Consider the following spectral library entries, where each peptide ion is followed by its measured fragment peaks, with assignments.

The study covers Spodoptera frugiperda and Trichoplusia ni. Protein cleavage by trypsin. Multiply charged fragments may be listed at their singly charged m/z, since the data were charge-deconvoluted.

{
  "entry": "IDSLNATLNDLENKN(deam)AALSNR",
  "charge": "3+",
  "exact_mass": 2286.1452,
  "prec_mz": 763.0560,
  "msms": [[110.072, 0.267], [120.081, 0.316], [129.102, 0.362], [130.087, 0.119], [136.076, 0.202], [147.113, 0.218], [149.074, 0.128], [166.086, 0.101], [173.129, 0.408], [175.086, 0.140], [175.119, 0.332, "y1"], [183.113, 0.198], [183.149, 0.438], [186.087, 0.107], [187.072, 0.120], [187.144, 0.148], [201.123, 0.401, "a2"], [211.144, 0.186], [215.139, 0.136], [217.082, 0.262], [217.133, 0.121], [226.119, 0.116], [228.135, 0.134], [229.118, 0.536, "b2"], [242.150, 0.162], [260.107, 1.000], [263.139, 0.354], [269.125, 0.098], [270.146, 0.096], [289.095, 0.132], [298.140, 0.365, "b3-H2O"], [316.150, 0.368, "b3"], [337.185, 0.103], [343.162, 0.121, "LND internal"], [373.189, 0.469], [376.193, 0.174, "y3"], [383.231, 0.100], [390.215, 0.194], [402.179, 0.252], [501.250, 0.112], [555.239, 0.104], [560.317, 0.192, "y5"], [631.353, 0.707, "y6"], [669.407, 0.190], [670.405, 0.275], [700.409, 0.099], [731.393, 0.208], [732.398, 0.324], [746.380, 0.880, "y7"], [769.479, 0.101], [771.449, 0.144], [874.469, 0.122, "y8"], [884.524, 0.126], [988.520, 0.195, "y9"], [1113.572, 0.438], [1117.560, 0.162, "y10"], [1230.635, 0.096], [1230.649, 0.096, "y11"], [1459.713, 0.274, "y13"], [1525.759, 0.150], [1572.801, 0.203, "y14"], [1673.852, 0.323, "y15"], [1744.883, 0.191, "y16"], [1858.928, 0.254, "y17"]]
}
Match confidence: 99%